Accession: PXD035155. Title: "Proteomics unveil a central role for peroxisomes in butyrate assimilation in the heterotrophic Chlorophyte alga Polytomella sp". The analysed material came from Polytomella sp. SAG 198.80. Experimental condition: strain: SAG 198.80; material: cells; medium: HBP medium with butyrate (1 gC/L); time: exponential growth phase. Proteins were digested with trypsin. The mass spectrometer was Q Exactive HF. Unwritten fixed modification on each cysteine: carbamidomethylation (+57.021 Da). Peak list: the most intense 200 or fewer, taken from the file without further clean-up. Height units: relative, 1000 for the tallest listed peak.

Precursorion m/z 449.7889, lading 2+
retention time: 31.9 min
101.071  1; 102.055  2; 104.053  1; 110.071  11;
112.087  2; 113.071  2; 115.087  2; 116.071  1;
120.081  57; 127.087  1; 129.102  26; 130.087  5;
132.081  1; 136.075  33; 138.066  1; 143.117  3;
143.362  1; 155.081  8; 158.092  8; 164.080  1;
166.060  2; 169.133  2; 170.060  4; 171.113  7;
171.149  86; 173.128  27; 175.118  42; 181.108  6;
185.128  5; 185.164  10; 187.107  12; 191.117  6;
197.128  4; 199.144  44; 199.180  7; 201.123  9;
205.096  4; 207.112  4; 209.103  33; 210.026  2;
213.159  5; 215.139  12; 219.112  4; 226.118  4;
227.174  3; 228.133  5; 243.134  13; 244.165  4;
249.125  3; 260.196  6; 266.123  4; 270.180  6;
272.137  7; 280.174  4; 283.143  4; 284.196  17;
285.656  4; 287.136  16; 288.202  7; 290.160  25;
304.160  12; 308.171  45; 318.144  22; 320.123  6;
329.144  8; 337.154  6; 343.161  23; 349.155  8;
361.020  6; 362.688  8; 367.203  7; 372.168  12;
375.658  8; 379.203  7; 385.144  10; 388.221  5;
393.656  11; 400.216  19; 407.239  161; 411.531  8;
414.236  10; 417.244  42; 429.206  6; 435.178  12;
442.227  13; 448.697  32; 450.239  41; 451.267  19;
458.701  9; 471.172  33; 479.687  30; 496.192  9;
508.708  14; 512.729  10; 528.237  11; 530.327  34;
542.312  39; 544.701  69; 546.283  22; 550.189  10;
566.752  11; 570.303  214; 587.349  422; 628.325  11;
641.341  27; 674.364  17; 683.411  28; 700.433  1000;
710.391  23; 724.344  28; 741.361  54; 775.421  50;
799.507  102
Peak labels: 102.055 Imm-E, 112.087 Imm-R-NH3, 143.117 int. LG-CO, 158.092 y1-NH3, 171.113 int. LG, 171.149 a2, 175.118 y1, 185.164 int. VL-CO, 199.144 b2, 199.180 int. IL-CO, 213.159 int. VL, 215.139 int. LE-CO, 227.174 int. IL, 243.134 int. LE, 270.180 int. VLG, 284.196 int. LGI, 287.136 y2-NH3, 304.160 y2, 400.216 y3-NH3, 417.244 y3, 530.327 y4, 587.349 y5, 683.411 y6-NH3, 700.433 y6, 799.507 y7
Match: VVLGILER, 99%
Modifications: none; Molecular formula: C41H75N11O11; Monoisotopic mass: 897.5648 Da; Precursor error: -1.7 ppm; Matched intensity: 56%; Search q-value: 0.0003; Measured neutral mass: 897.563 Da; Order not shown by the fragments: none